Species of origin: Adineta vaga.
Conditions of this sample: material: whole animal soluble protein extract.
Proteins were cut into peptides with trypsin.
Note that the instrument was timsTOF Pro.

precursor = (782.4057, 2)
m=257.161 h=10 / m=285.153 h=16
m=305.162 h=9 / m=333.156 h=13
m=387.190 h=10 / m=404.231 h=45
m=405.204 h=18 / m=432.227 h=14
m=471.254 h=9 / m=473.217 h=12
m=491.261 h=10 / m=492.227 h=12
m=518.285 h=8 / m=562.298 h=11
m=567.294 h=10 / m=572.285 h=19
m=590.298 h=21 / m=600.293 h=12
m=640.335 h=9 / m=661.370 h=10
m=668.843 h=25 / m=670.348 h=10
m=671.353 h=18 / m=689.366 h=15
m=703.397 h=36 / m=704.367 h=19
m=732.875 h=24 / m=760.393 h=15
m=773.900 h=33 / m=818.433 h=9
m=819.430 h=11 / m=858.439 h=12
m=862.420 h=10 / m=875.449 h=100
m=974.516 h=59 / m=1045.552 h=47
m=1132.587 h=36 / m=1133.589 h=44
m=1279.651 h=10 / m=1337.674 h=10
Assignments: 405.204 is y3, 518.285 is y4, 703.397 is y5, 818.433 is y6, 875.449 is y7, 974.516 is y8, 1045.552 is y9, 1132.587 is y10, 1279.651 is y11, 640.335 is y11^2, 668.843 is y12^2, 704.367 is y13^2, 732.875 is y14^2, 285.153 is b4, 432.227 is b5, 590.298 is b7, 689.366 is b8, 387.190 is y3-H2O, 858.439 is y7-NH3, 572.285 is b7-H2O, 671.353 is b8-H2O, 257.161 is a4, 404.231 is a5, 562.298 is a7, 661.370 is a8, 773.900 is p-NH3^2, 333.156 is internal GAGF, 1133.589 is y10 iso1
Possible sequences:
1) VGAGFSAVGDK[Carbamidomethyl]IEEK - very likely, 90%
PTMs: carbamidomethylation on K11
Calculated monoisotopic mass: 1562.7940 Da
Explained intensity: 84%
Bonds covered: 12 of 14